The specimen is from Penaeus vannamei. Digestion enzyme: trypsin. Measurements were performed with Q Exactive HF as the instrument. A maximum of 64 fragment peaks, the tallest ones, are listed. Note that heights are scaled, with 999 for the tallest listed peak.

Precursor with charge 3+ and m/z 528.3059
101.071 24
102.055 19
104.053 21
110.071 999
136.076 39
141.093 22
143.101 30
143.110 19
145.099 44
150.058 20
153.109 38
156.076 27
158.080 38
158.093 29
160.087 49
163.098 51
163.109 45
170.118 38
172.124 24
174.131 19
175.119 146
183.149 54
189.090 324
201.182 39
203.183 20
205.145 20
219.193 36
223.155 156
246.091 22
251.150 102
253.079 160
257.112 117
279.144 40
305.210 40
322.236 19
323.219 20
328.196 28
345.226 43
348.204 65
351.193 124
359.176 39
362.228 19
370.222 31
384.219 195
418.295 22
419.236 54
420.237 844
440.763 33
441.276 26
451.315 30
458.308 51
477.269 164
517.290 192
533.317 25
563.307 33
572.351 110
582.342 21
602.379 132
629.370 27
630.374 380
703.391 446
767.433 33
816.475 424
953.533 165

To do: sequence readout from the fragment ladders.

The precursor at m/z 528.3059, charge 3+, has a neutral mass of 1581.896 Da.

For the y series, read from the C-terminus and start from water plus a proton (19.018):
y1 175.119: +156.101 = R
y3 345.226: +170.107 = a gap that could be A + V, or G + L/I
y4 458.308: +113.082 = L/I
y5 572.351: +114.043 = N
y6 703.391: +131.040 = M
y7 816.475: +113.084 = L/I
y8 953.533: +137.058 = H
From the last y ion up to MH+: 629.37 = an open gap

b ions: N-terminus first, starting mass one proton (1.007):
b1 420.237: +419.230 = D with the terminal +304.21
b2 517.290: +97.053 = P
b3 630.374: +113.084 = L/I
b4 767.433: +137.059 = H

What the steps support is [iTRAQ8plex]-DPLHLMNL{170.107}R; they leave the rest open. L stands for leucine or isoleucine, which have the same mass.

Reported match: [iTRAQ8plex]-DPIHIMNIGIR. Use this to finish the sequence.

170.107 Da is GI, whose residues add up to 170.106.
The whole peptide comes to 1581.897 Da, against 1581.896 measured.

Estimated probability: 0.99
Peak labels:
- imm(M), 104.053
- imm(H), 110.071
- y(1)-NH3, 158.093
- y(1), 175.119
- int. IH-CO, 223.155
- int. MN, 246.091
- int. IH, 251.150
- whole tag, 305.210
- y(3)-NH3, 328.196
- y(3), 345.226
- int. PIH, 348.204
- int. IMN, 359.176
- b(4) 2+, 384.219
- b(1), 420.237
- b(5) 2+, 440.763
- y(4)-NH3, 441.276
- y(4), 458.308
- y(8) 2+, 477.269
- b(2), 517.290
- b(7) 2+, 563.307
- y(5), 572.351
- y(10) 2+, 582.342
- a(3), 602.379
- b(3), 630.374
- y(6), 703.391
- b(4), 767.433
- y(7), 816.475
- y(8), 953.533